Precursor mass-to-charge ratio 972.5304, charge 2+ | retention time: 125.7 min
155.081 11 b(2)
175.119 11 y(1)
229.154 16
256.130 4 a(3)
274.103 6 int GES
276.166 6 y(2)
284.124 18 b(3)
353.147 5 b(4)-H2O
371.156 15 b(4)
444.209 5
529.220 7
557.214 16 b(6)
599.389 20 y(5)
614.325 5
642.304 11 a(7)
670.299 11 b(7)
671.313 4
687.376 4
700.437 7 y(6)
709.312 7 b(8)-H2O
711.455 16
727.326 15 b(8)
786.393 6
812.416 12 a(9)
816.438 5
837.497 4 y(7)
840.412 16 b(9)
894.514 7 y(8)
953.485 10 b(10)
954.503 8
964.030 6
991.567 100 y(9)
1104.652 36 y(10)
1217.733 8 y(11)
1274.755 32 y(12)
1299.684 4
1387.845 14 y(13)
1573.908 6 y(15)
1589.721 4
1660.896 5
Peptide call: PGESGELGILPGHTPLITR
Est. probability: 99%
Could also be: none
Formula: C86H142N24O27 | Mass error: -0.7 ppm | Protein: ATP synthase epsilon chain (atpC, Q1LHL1) | Location: 26-44 | Organism: Cupriavidus metallidurans | Residues whose order the peaks leave open: P1-G2, G5-E6, P15-I17

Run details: The sample originates from Cupriavidus metallidurans CH34. The sample: medium: Tris-buffered mineral salt medium with sodium gluconate. Protein digestion was performed with trypsin. Fragment spectra were generated by HCD and measured on Orbitrap Exploris 480.